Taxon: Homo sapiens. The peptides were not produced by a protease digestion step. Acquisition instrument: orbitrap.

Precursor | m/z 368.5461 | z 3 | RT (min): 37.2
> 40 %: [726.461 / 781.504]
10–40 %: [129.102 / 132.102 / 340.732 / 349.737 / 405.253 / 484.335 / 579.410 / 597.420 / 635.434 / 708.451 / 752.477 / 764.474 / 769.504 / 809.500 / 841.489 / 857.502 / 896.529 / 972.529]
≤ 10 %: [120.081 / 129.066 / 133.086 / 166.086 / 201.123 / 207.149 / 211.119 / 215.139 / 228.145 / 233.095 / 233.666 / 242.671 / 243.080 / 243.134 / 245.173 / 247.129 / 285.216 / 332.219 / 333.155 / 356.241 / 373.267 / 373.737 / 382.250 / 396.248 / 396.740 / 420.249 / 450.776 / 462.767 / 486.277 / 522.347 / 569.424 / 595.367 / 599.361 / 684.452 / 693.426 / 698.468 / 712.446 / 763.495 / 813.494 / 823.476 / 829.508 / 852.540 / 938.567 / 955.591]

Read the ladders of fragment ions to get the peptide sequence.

In neutral form, the 3+ precursor at m/z 368.5461 has a mass of 1102.616 Da.

In the b series, reading runs from the N-terminus and begins at a proton (1.007):
b2 228.145: +227.138 = a gap that fits A + R, or L/I + N, or Q + V (order open)
b3 356.241: +128.096 = K
b4 484.335: +128.094 = K
b5 597.420: +113.085 = L/I
b6 726.461: +129.041 = E
b7 857.502: +131.041 = M
b8 972.529: +115.027 = D
Going from the last b ion to the whole peptide (MH+ minus water): 113.08 = L/I

Sequence with mass gaps: <227.138>KKLEMDL. L stands for leucine or isoleucine, which have the same mass.

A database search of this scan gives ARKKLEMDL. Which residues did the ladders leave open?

AR accounts for the 227.138 gap (calc. 227.138).
The whole peptide comes to 1102.617 Da, against 1102.616 measured.

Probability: 99%
Fragment matches: 726.461 = b6, 132.102 = y1, 579.410 = b5-H2O, 972.529 = b8, 597.420 = b5, 857.502 = b7, 484.335 = b4, 708.451 = b6-H2O, 211.119 = b2-NH3, 569.424 = a5, 420.249 = b7-H2O²⁺, 698.468 = a6, 829.508 = a7, 356.241 = b3, 228.145 = b2, 247.129 = y2, 233.666 = b4-H2O²⁺, 242.671 = b4²⁺